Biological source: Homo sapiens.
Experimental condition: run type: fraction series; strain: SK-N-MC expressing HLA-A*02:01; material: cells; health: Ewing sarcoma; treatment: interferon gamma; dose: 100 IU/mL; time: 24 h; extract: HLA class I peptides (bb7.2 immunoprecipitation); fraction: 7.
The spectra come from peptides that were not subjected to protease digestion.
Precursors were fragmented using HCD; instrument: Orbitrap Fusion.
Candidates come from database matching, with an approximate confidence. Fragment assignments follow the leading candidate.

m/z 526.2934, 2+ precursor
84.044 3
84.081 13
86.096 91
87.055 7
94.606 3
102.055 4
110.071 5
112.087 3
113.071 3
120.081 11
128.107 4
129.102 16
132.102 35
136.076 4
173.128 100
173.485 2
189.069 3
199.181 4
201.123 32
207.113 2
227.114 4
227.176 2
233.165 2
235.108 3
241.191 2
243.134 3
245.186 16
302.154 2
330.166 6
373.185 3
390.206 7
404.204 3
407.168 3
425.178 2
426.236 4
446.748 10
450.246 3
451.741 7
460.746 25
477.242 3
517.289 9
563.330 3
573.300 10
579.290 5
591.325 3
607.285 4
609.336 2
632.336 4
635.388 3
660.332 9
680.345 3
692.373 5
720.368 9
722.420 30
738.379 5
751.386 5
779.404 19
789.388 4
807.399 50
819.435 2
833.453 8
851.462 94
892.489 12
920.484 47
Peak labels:
132.102: y1 +L
245.186: y2 +L
635.388: y5 +RSF
722.420: y6 +S
851.462: y7 +E
426.236: y7++
201.123: b2 +SL
330.166: b3 +E
573.300: b5 +SR
660.332: b6 +S
807.399: b7 +F
404.204: b7++
920.484: b8 +L
460.746: b8++
227.176: y2-H2O
833.453: y7-H2O
789.388: b7-H2O
451.741: b8-H2O++
173.128: a2
632.336: a6
779.404: a7
892.489: a8
517.289: parent-H2O++
207.113: internal SF-CO
235.108: internal SF
243.134: internal LE
373.185: internal ESR
84.044: imm. E-H2O
86.096: imm. L/I
102.055: imm. E
112.087: imm. R-NH3
120.081: imm. F
What it could be:
  SLESRSFLL (99%)
PTMs: none
Chemical formula: C47H78N12O15
Calculated monoisotopic mass: 1050.5710 Da
Mass error: +1.2 ppm
Cleavages seen: 7 of 8
Protein: Small ribosomal subunit protein mS39 (PTCD3, Q96EY7)
Precursor neutral mass: 1050.572 Da